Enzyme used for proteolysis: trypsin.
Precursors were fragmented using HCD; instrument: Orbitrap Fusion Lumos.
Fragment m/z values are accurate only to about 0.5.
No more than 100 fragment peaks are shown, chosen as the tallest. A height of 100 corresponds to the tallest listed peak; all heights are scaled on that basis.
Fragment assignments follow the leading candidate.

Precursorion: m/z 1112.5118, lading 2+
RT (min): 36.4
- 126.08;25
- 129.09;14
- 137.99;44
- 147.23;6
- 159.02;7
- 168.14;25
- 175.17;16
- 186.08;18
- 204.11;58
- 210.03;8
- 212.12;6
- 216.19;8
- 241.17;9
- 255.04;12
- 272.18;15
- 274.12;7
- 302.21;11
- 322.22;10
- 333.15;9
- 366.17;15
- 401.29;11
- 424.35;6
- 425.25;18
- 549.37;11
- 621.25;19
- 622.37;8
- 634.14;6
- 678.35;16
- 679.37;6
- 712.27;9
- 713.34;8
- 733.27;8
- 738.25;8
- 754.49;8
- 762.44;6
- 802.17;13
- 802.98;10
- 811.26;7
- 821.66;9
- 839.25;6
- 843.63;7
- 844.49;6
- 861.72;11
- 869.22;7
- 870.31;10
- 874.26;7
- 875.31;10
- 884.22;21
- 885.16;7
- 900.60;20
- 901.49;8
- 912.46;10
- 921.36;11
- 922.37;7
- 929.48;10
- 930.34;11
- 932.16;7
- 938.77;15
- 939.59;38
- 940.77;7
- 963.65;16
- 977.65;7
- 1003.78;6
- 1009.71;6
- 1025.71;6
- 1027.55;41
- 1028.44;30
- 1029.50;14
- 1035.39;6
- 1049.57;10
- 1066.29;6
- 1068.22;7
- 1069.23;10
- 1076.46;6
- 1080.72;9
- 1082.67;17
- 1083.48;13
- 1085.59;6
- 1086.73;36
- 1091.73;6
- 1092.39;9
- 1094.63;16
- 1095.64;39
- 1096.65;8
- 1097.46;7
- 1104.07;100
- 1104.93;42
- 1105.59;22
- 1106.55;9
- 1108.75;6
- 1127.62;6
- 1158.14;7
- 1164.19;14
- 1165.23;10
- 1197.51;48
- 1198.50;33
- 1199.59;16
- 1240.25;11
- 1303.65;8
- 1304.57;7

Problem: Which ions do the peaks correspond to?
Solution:
y1 +R	175.17
y2 +P	272.18
y4 +YW	621.25
y7 +NGE	921.36
y9 +FE	1197.51
y14^2+	900.60
b3 +AIH	322.22
b4 +C	425.25
b6 +PR	678.35
b8 +PH	912.46
b9 +D	1027.55
b11 +FE	1303.65
immonium W	159.02
y4 isotope	622.37
b6 isotope	679.37
y7 isotope	922.37
b9 isotope	1028.44
y9 isotope	1198.50
b11 isotope	1304.57

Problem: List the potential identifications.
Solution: AIHCPRPHDFENGEYWPR (firm)

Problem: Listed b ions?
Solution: b3, b4, b6, b8, b9 and b11.

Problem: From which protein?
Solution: Complement factor B (CFB, P00751), residues 100 to 117.

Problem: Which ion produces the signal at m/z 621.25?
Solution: m/z 621.25 is labelled y4, which refers to the last 4 residues (YWPR), charge 1+.